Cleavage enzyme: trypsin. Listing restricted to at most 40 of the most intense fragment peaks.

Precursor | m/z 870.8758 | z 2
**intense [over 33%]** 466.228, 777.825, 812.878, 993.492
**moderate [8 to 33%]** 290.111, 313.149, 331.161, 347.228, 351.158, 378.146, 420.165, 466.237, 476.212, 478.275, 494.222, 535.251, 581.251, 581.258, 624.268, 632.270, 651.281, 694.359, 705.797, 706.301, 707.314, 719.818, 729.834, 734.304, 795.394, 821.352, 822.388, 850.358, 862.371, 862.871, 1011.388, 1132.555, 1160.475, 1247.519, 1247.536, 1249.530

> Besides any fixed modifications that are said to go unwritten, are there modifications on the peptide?
Yes, it bears phosphorylation on S7.

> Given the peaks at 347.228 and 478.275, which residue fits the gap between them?
gap=131.047; residue=methionine (M); residue mass=131.040

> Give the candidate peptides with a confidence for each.
VSSGYSS[+79.9663]PTTSEMSIK (prob. 0.98)

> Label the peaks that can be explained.
313.149  b4-H2O+
331.161  b4+
347.228  y3+
466.228  a5+
476.212  b5-H2O+
478.275  y4+
494.222  b5+
581.258  b6+
624.268  y11++
705.797  y12++
706.301  y12++ M+1
734.304  y13++
777.825  y14++
795.394  y7+
821.352  y15++
862.371  parent-NH3++
862.871  parent-NH3++ M+1
993.492  y9+
1160.475  y10+
1247.519  y11+

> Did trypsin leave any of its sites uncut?
No.

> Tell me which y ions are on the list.
y3, y4, y7, y9, y10, y11, y12, y13, y14 and y15.

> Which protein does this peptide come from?
Tetratricopeptide repeat protein 28 (TTC28, Q96AY4), residues 2245 to 2260.

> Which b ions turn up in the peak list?
b4, b5 and b6.